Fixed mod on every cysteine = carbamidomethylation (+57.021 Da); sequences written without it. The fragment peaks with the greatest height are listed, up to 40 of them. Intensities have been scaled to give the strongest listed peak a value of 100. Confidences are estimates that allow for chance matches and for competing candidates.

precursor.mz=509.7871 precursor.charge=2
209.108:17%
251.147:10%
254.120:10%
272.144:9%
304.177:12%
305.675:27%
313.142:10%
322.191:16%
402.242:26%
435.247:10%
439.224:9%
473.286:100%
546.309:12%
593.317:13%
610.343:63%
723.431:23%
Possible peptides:
1) [Gln->pyro-Glu]-QAILHALNR (98%)
Mods: cyclisation to pyroglutamate on the N-terminus
Chemical formula: C45H75N15O12
Precursor mass error: -12.1 ppm
Backbone bonds with an ion: 4 of 8
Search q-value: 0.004
Fragment annotation: 402.242 (y3) | 473.286 (y4) | 610.343 (y5) | 305.675 (y5++) | 723.431 (y6) | 546.309 (b5) | 593.317 (y5-NH3) | 322.191 (internal LHA)

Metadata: The eleven runs carry a common code (Tth41MS) followed by a letter (B, C or D), which may denote samples or conditions. Proteins were cut into peptides with trypsin.